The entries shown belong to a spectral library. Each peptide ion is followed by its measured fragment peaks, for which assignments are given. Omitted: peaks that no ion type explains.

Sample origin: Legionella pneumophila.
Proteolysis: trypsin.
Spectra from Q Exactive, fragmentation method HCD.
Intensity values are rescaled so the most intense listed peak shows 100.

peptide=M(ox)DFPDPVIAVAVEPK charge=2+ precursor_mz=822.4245
120.081	26	imm F
129.102	7	y1-H2O
143.118	2	int. AV-CO
147.113	2	y1
169.134	4	int. PV-CO
171.113	4	int. AV
185.092	1	int. PD-CO
197.128	7	int. PV
199.071	9	b2-CH4SO
213.087	7	int. PD
226.155	3	y2-H2O
235.075	1	a2
242.150	1	int. AVA
244.166	21	y2
245.059	9	b2-H2O
263.070	94	b2
310.140	1	int. PDP
310.212	5	int. PVI
341.218	1	int. AVAV
346.140	25	b3-CH4SO
355.197	9	y3-H2O
360.155	6	int. DFP
373.208	4	y3
381.249	7	int. PVIA
382.143	8	a3
392.127	9	b3-H2O
399.224	2	int. VAVE
409.208	8	int. PDPV
410.138	100	b3
472.276	4	y4
480.318	7	int. PVIAV
511.816	5	y10++
522.292	7	int. PDPVI
543.314	16	y5
551.356	7	int. PVIAVA
593.330	6	int. PDPVIA
617.856	4	y12++
622.219	2	b5
642.382	8	y6
691.391	6	y13++
713.420	17	y7
826.504	13	y8
925.573	3	y9
931.423	2	b8
1022.625	40	y10
1137.652	10	y11
1234.705	78	y12
1381.774	3	y13
Conf.: near certain, 99%